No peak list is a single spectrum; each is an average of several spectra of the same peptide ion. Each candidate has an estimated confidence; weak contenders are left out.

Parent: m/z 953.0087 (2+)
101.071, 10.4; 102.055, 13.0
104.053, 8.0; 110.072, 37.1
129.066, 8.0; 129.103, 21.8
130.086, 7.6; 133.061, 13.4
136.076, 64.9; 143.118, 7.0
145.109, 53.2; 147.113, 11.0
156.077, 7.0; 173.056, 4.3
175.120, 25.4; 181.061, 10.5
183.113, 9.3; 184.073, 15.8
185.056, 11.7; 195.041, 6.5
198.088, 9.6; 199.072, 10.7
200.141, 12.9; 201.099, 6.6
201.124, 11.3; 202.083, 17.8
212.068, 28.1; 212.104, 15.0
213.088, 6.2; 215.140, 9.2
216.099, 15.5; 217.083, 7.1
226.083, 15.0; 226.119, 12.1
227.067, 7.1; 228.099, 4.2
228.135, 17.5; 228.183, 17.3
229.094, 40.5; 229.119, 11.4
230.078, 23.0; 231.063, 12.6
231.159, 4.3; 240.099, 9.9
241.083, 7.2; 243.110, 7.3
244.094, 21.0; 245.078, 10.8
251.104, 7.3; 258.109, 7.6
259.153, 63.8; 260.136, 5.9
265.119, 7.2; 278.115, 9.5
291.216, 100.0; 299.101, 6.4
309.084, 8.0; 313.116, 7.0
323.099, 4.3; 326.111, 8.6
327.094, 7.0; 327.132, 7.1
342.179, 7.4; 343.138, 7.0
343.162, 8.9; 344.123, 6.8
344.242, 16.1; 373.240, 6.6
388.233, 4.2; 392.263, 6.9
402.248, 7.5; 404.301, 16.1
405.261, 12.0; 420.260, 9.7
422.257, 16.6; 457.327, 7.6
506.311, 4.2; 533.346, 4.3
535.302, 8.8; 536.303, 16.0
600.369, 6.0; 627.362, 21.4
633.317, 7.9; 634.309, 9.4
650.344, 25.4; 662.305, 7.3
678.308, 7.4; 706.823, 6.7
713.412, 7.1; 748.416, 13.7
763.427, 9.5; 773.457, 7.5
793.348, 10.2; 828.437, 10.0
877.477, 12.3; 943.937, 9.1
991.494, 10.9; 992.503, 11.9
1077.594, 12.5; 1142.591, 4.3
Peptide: [iTRAQ4plex]-NILNNDSLNINNMK[iTRAQ4plex] [0.99]
Chemical formula: C74[13C]6H137N23[15N]2O26S; Calculated mass: 1904.0029 Da; Explained intensity: 29%; Bonds covered: 9 of 13; Residues whose order the peaks leave open: I2-N5, S7-L8
Matched peaks:
mz,ion
104.053,imm. M
145.109,whole tag
231.159,a(1)
259.153,b(1)
291.216,y(1)
342.179,internal-LNN
344.123,internal-NND
344.242,a(2)
422.257,y(2)
457.327,a(3)
536.303,y(3)
633.317,y(4)-NH3
650.344,y(4)
713.412,b(5)
763.427,y(5)
828.437,b(6)
877.477,y(6)
1077.594,y(8)
1142.591,b(9)

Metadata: Source organism: Plasmodium falciparum. The fragments were produced by HCD.